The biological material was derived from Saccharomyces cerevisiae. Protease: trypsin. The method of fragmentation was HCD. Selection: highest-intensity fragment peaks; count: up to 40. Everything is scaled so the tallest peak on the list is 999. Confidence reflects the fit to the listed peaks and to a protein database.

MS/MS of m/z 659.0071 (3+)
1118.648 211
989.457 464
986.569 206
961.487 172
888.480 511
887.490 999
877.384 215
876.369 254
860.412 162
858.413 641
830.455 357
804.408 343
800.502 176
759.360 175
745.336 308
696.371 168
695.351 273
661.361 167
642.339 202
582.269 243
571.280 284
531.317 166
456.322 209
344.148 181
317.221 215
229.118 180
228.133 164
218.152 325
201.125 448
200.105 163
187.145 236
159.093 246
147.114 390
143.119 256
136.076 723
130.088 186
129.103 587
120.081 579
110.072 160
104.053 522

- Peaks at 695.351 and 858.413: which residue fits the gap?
  The residue mass of tyrosine (Y) is 163.063, which matches the gap of 163.062.

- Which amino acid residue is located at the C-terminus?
  Lysine, K.

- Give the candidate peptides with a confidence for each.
  IPEHAFYMVGGIEDVVAK (prob. 0.99)

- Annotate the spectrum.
  147.114 y1; 218.152 y2; 317.221 y3; 531.317 y5; 830.455 y8; 887.490 y9; 986.569 y10; 695.351 b6; 858.413 b7; 989.457 b8; 129.103 y1-H2O; 130.088 y1-NH3; 201.125 y2-NH3; 642.339 y6-H2O; 228.133 GGI internal; 344.148 EDV internal; 582.269 PEHAF internal; 745.336 PEHAFY internal; 104.053 M immonium; 110.072 H immonium; 120.081 F immonium; 136.076 Y immonium

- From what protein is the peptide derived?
  ATP synthase subunit beta, mitochondrial (ATP2, P00830), residues 485 to 502.

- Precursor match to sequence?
  The m/z calculates to 659.0046, so the error is +3.7 ppm.